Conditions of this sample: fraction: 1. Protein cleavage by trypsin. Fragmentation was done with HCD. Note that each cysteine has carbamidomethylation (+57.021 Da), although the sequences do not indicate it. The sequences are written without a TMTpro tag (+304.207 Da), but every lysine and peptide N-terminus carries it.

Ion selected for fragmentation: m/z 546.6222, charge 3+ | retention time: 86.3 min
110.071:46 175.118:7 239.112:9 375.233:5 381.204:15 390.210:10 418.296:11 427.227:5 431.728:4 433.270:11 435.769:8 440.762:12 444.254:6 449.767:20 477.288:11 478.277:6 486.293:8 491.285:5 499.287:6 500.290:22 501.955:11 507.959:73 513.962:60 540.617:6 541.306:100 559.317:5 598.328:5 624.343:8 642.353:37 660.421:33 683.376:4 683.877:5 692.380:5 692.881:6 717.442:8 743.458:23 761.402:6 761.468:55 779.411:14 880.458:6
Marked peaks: 110.071 -> immonium H | 175.118 -> y1+ | 239.112 -> TH internal | 375.233 -> y3+ | 390.210 -> y7-H3PO4++ | 418.296 -> b1+ | 440.762 -> b5-H2O++ | 444.254 -> y4-H3PO4+ | 449.767 -> b5++ | 491.285 -> b6-H2O++ | 500.290 -> b6++ | 513.962 -> precursor-H3PO4+++ | 540.617 -> precursor-H2O+++ | 541.306 -> y5-H3PO4+ | 642.353 -> y6-H3PO4+ | 660.421 -> b3+ | 743.458 -> b4-H2O+ | 761.468 -> b4+ | 779.411 -> y7-H3PO4+ | 880.458 -> y8-H3PO4+
Candidate peptides: {"LELTHTPS(ph)ISR": 0.85, "LELTHT(ph)PSISR": 0.05, "LELTHTPSIS(ph)R": 0.05}
Modifications: phosphorylation on S8
Precursor error: -3.8 ppm
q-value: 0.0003
Measured neutral mass: 1636.845 Da
Order not shown by the fragments: E2-L3, P7-S8, I9-S10